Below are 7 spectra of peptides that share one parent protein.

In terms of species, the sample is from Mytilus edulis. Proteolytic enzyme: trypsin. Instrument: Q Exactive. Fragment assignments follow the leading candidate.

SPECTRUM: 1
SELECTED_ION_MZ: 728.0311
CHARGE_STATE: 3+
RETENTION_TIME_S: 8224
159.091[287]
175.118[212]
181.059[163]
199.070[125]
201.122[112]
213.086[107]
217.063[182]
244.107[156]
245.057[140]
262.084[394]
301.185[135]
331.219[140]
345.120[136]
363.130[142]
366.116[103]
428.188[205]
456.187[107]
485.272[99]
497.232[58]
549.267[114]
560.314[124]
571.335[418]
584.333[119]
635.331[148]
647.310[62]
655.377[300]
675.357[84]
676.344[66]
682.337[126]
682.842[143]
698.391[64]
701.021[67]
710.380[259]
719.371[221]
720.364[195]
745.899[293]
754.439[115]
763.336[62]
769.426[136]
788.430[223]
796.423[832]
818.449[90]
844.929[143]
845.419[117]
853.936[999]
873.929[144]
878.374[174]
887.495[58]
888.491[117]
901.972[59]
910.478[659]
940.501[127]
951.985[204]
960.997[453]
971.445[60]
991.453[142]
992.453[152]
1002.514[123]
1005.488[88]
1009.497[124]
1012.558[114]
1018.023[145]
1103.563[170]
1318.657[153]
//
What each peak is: 175.12 y1, 245.06 b2-NH3, 262.08 b2, 331.22 y2, 345.12 b3-H2O, 363.13 b3, 571.34 y10++, 698.39 y6-NH3, 710.38 y12++, 745.90 y13++, 769.43 y7-NH3, 796.42 y14++, 844.93 y15-H2O++, 845.42 y15-NH3++, 853.94 y15++, 901.97 y16-NH3++, 910.48 y16++, 961.00 y17++, 1018.02 y18++
Leading candidate: M[Oxidation]NTLDTAYDELIALAAERR
Match confidence: 0.99

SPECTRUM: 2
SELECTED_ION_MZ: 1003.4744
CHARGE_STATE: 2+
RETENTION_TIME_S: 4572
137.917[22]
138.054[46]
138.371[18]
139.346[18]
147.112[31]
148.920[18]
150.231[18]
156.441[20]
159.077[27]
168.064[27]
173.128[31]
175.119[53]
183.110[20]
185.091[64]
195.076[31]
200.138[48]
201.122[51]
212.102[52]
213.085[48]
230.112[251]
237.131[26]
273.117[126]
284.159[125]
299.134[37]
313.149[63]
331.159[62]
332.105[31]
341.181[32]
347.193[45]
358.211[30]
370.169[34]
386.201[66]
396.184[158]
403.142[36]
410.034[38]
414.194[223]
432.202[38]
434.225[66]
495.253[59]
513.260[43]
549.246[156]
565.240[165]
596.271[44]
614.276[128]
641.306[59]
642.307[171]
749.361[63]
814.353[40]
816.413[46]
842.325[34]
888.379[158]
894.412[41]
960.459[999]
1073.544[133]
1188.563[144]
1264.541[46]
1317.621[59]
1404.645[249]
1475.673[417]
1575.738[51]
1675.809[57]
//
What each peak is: 147.11 y1, 159.08 int AS, 173.13 int TV-CO, 183.11 int TV-H2O, 201.12 int TV, 212.10 b2-H2O, 213.09 b2-NH3, 230.11 b2, 299.13 int PNS, 313.15 b3-H2O, 331.16 b3, 332.11 int SED, 347.19 y3, 403.14 int ASED, 414.19 b4-H2O, 432.20 b4, 513.26 b5-H2O, 549.25 y5, 614.28 int PNSLSD, 749.36 y7, 960.46 y9, 1073.54 y10, 1188.56 y11, 1317.62 y12, 1404.65 y13, 1475.67 y14, 1675.81 y16
Leading candidate: TQTTVASEDIPNSLSDAEK
Match confidence: 0.90

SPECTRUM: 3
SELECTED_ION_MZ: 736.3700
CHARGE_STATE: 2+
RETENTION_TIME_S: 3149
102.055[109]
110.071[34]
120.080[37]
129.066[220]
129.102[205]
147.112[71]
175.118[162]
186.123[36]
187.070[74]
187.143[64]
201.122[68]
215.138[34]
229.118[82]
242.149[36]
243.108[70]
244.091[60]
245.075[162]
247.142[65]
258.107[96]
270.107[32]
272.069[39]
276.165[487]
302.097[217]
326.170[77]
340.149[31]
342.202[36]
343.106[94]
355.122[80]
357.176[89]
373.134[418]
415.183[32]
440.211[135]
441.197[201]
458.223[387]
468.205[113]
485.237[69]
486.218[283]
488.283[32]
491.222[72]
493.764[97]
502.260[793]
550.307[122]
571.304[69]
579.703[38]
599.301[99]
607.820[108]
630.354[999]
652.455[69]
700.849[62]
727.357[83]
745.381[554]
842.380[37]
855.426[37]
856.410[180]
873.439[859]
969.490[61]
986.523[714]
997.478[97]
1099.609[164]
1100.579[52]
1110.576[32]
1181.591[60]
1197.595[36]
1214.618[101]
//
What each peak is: 102.06 immonium E, 129.07 b2, 175.12 y1, 187.07 int GE, 201.12 int DL-CO, 229.12 int DL, 242.15 int LQ, 244.09 int QD, 245.08 int ED, 258.11 b3, 276.17 y2, 302.10 int GED, 342.20 int DLL, 355.12 b4-H2O, 357.18 int LQD, 373.13 b4, 415.18 int GEDL, 458.22 a5, 468.21 b5-H2O, 485.24 y4-NH3, 486.22 b5, 493.76 y8++, 502.26 y4, 550.31 y9++, 571.30 a6, 599.30 b6, 607.82 y10++, 630.35 y5, 700.85 y12++, 727.36 b7, 745.38 y6, 842.38 b8, 855.43 y7-H2O, 856.41 y7-NH3, 873.44 y7, 969.49 y8-NH3, 986.52 y8, 1099.61 y9
Leading candidate: AGEDLLQDKPETR
Match confidence: 0.99

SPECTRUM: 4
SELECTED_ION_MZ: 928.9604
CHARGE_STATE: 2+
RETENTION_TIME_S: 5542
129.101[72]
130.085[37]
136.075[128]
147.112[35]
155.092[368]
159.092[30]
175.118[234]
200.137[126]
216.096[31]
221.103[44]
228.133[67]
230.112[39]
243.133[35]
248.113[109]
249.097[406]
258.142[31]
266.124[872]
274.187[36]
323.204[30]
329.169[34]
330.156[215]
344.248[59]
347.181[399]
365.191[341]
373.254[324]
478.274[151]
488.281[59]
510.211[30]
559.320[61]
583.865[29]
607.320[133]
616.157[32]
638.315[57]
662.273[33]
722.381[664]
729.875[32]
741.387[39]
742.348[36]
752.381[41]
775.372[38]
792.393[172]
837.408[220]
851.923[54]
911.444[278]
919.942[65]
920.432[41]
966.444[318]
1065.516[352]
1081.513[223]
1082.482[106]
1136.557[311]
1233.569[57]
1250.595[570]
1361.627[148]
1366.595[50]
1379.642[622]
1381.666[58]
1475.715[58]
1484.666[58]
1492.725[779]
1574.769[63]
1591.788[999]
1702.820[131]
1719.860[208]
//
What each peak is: 136.08 immonium Y, 175.12 y1, 200.14 int QV-CO, 228.13 int QV, 243.13 int LE, 248.11 b2-H2O, 249.10 b2-NH3, 266.12 b2, 274.19 y2, 347.18 b3-H2O, 365.19 b3, 373.25 y3, 478.27 b4, 488.28 y4, 559.32 y5, 607.32 b5, 722.38 y6, 775.37 b7-NH3, 792.39 b7, 837.41 y7, 851.92 y15-NH3++, 919.94 parent-H2O++, 966.44 y8, 1065.52 y9, 1136.56 y10, 1233.57 y11-NH3, 1250.60 y11, 1361.63 y12-H2O, 1379.64 y12, 1484.67 b13, 1492.73 y13, 1574.77 y14-NH3, 1591.79 y14, 1702.82 y15-NH3, 1719.86 y15
Leading candidate: HQVLENAVEDYADVVR
Match confidence: 0.99

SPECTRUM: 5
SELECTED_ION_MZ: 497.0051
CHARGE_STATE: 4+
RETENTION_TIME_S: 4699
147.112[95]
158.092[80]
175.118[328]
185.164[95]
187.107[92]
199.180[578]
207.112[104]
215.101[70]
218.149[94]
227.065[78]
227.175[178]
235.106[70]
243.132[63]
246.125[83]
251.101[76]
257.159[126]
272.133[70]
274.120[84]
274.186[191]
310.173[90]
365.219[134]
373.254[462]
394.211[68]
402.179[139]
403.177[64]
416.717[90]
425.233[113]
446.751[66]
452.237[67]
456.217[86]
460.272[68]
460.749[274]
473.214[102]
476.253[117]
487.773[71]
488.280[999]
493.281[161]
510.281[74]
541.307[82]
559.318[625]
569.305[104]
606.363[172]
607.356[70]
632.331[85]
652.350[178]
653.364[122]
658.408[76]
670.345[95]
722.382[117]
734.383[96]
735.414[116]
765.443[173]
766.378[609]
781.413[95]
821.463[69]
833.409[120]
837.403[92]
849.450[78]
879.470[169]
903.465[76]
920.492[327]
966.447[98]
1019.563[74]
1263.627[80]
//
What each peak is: 158.09 y1-NH3, 175.12 y1, 187.11 int DV-CO, 207.11 int YA-CO, 215.10 int DV, 235.11 int YA, 243.13 int LE, 257.16 y2-NH3, 274.19 y2, 373.25 y3, 416.72 b7-NH3++, 425.23 b7++, 452.24 b8-NH3++, 460.75 b8++, 476.25 b4-NH3, 488.28 y4, 493.28 b4, 510.28 b9++, 541.31 y5-H2O, 559.32 y5, 606.36 b5, 632.33 b11++, 722.38 y6, 735.41 b6, 821.46 a7, 837.40 y7, 849.45 b7, 903.47 b8-NH3, 920.49 b8, 966.45 y8, 1019.56 b9, 1263.63 b11
Leading candidate: KHQVLENAVEDYADVVR
Match confidence: 0.99

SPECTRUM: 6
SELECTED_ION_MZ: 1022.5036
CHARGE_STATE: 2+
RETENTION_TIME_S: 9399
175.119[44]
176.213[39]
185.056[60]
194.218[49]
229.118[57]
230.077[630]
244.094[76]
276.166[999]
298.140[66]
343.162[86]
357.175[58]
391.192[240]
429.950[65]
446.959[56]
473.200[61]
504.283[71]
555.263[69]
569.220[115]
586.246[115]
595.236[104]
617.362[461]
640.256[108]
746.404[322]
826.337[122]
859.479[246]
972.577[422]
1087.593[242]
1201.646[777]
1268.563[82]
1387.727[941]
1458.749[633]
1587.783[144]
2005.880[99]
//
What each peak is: 175.12 y1, 229.12 int DL, 230.08 b2, 244.09 int NE, 276.17 y2, 343.16 b3, 357.18 int LNE, 391.19 y3, 504.28 y4, 569.22 b5-NH3, 586.25 b5, 617.36 y5, 640.26 b6-NH3, 746.40 y6, 826.34 b7-NH3, 859.48 y7, 972.58 y8, 1087.59 y9, 1201.65 y10, 1387.73 y11, 1458.75 y12, 1587.78 y13
Leading candidate: DNLNEAWNDLLELIDTR
Match confidence: 0.99

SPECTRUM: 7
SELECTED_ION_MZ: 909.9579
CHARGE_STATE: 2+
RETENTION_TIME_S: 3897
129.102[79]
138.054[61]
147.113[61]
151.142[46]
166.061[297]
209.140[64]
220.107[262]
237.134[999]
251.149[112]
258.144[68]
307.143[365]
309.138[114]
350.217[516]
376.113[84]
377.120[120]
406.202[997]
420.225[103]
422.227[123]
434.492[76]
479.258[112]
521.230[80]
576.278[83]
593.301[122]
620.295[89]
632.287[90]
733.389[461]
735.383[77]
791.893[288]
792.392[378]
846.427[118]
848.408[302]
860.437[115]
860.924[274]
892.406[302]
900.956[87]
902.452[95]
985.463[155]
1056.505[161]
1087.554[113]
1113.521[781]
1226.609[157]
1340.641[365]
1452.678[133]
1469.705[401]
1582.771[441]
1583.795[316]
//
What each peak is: 209.14 a2, 237.13 b2, 251.15 int HL, 350.22 b3, 406.20 y4, 479.26 b4, 521.23 y5, 576.28 b5-NH3, 593.30 b5, 620.30 y6, 733.39 y7, 791.89 y15++, 792.39 y15++ 13C, 848.41 y8, 900.96 parent-H2O++, 985.46 y9, 1056.51 y10, 1113.52 y11, 1226.61 y12, 1340.64 y13, 1452.68 y14-NH3, 1469.71 y14, 1582.77 y15
Leading candidate: VHLENLGAHDIVDGSSR
Match confidence: 0.99

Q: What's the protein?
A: Spectrin beta chain (MEDL_33066, A0A8S3SNE2).